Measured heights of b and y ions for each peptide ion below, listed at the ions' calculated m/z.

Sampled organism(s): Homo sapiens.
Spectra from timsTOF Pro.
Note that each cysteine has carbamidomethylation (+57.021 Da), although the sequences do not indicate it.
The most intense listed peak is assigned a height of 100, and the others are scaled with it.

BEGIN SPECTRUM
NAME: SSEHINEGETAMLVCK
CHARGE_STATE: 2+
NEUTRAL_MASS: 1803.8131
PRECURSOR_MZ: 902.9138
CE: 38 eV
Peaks
(307.143,100%) y2
(406.212,70%) y3
(441.173,64%) b4
(519.296,68%) y4
(554.257,59%) b5
(668.300,25%) b6
(1084.454,7%) b10
(1251.571,19%) y11
(1364.655,46%) y12
(1498.684,64%) b14
END SPECTRUM

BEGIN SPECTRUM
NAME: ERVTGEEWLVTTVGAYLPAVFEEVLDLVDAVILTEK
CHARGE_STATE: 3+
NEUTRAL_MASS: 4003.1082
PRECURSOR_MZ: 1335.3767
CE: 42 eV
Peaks
(286.151,100%) b2
(377.203,51%) y3
(490.287,53%) y4
(550.772,89%) b9++
(603.371,82%) y5
(650.830,85%) b11++
(672.331,37%) b6
(702.440,58%) y6
(773.477,50%) y7
(779.399,79%) b14++
(814.918,99%) b15++
(888.504,49%) y8
(952.991,84%) b17++
(987.572,77%) y9
(1100.656,62%) y10
(1188.651,57%) y21++
(1199.605,47%) b10
(1215.683,58%) y11
(1452.737,72%) b26++
(1558.813,29%) b28++
END SPECTRUM

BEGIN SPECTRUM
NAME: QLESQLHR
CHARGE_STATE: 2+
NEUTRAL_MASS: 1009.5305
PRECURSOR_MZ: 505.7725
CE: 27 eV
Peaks
(312.178,37%) y2
(458.225,68%) b4
(553.320,79%) y4
(586.283,66%) b5
(640.353,53%) y5
(769.395,100%) y6
END SPECTRUM

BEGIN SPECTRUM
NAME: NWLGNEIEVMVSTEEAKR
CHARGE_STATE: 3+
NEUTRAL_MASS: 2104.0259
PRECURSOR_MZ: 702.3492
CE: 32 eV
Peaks
(503.294,89%) y4
(696.364,52%) y12++
(733.384,47%) y6
(820.416,39%) y7
(846.417,77%) y15++
(902.959,100%) y16++
(919.484,34%) y8
(956.447,62%) b8
END SPECTRUM

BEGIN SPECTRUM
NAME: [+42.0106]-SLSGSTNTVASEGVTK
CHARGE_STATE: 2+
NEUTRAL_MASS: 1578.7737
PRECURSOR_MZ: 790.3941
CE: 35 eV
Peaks
(347.229,50%) y3
(689.310,69%) b7
(691.362,88%) y7
(790.358,100%) b8
(790.430,65%) y8
END SPECTRUM

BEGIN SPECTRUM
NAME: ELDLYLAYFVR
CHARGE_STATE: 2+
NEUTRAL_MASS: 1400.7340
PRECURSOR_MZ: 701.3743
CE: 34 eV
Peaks
(358.161,82%) b3
(471.245,55%) b4
(584.319,70%) y4
(655.356,79%) y5
(768.440,100%) y6
(931.504,78%) y7
(1044.588,89%) y8
END SPECTRUM

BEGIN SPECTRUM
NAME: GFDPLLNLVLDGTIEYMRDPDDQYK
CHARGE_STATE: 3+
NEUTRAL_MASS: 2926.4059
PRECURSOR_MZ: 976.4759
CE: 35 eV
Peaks
(320.124,60%) b3
(417.177,45%) b4
(530.261,44%) b5
(643.345,87%) b6
(665.790,47%) y10++
(765.341,64%) y6
(870.472,36%) b8
(923.402,52%) y15++
(969.540,17%) b9
(979.944,29%) y16++
(1029.478,31%) y17++
(1082.625,49%) b10
(1086.020,63%) y18++
(1143.041,100%) y19++
(1256.125,40%) y21++
(1304.652,59%) y22++
END SPECTRUM